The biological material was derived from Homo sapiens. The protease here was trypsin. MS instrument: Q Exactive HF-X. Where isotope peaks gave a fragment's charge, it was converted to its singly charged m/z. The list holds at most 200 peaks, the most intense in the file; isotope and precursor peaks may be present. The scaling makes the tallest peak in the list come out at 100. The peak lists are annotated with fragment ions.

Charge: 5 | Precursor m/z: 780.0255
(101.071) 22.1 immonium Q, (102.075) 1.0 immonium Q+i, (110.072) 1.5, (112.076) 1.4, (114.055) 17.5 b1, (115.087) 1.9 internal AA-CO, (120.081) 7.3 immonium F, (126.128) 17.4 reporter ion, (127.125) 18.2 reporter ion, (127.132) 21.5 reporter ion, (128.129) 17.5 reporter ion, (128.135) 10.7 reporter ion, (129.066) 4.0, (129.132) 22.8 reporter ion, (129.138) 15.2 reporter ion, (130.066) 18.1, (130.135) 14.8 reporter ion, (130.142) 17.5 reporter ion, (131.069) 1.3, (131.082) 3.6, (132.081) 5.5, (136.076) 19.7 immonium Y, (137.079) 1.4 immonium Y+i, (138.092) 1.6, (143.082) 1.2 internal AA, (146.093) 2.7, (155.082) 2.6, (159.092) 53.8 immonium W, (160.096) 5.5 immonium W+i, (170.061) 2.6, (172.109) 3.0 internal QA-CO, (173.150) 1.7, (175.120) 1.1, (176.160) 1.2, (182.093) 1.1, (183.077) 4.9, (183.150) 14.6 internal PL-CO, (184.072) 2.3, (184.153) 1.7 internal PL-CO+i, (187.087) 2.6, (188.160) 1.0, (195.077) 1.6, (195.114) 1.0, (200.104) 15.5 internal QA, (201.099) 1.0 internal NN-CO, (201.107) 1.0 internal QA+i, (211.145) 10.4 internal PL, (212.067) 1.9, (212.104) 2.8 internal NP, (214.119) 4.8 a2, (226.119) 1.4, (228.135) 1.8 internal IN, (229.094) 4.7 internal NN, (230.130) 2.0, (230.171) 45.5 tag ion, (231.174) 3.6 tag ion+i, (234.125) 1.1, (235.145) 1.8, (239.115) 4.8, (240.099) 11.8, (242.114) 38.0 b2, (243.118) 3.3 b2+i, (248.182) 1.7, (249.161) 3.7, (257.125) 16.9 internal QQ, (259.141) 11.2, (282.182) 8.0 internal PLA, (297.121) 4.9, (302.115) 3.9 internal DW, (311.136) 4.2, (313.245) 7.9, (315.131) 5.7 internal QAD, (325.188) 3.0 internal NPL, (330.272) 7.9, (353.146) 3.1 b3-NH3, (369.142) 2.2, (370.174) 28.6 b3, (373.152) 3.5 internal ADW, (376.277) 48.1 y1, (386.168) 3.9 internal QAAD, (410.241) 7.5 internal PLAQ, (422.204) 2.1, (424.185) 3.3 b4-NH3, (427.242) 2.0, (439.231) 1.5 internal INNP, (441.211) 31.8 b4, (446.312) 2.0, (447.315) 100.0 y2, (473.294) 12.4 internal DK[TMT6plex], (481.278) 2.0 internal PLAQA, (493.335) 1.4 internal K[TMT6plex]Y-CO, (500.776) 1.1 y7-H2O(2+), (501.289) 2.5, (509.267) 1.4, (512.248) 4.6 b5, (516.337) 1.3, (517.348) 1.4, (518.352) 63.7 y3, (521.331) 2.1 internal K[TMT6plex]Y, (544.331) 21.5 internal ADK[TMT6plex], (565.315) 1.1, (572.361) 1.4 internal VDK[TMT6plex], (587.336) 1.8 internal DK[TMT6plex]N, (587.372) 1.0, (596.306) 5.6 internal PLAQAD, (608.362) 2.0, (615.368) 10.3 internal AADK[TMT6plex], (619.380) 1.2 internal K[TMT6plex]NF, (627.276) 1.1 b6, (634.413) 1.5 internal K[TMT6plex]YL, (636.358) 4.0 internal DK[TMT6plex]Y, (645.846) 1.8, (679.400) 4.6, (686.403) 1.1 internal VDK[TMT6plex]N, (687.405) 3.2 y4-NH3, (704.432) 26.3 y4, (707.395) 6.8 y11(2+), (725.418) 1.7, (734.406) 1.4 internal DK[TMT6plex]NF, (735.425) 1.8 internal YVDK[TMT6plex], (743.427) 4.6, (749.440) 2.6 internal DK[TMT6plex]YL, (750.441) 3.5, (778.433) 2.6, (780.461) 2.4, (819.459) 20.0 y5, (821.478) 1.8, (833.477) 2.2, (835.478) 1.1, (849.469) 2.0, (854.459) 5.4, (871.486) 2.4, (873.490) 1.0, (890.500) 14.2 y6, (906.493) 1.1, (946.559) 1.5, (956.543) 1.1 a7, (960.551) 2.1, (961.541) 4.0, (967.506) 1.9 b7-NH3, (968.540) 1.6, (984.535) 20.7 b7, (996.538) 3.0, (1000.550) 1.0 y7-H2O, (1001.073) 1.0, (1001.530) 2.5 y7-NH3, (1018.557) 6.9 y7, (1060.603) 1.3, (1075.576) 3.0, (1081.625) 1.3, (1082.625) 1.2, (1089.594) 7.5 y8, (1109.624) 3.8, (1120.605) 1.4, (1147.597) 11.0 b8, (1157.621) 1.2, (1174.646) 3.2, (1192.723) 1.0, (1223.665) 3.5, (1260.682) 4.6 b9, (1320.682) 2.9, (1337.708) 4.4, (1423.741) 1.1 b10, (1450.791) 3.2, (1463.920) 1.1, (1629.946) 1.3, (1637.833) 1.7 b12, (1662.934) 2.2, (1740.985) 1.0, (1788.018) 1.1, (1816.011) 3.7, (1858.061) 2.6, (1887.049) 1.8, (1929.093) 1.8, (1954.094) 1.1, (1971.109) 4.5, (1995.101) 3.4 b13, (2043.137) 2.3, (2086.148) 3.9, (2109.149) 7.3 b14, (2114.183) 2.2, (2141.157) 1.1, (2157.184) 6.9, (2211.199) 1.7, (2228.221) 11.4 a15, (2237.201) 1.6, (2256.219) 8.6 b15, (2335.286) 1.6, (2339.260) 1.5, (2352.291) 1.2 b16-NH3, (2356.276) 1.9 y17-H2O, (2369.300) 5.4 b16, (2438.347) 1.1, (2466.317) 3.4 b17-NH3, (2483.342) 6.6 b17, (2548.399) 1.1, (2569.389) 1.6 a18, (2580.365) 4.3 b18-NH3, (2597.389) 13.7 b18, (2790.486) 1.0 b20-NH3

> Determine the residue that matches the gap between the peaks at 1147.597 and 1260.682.
The distance between the peaks is 113.085, which fits the residue mass of leucine or isoleucine (L/I), 113.084.

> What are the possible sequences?
1) [Acetyl]-AQQAADK[TMT6plex]YLYVDK[TMT6plex]NFINNPLAQADWAAK[TMT6plex] [0.99]

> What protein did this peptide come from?
Myosin-9 (MYH9, P35579), residues 2 to 29.

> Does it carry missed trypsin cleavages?
The peptide has 2, after K7 and K13.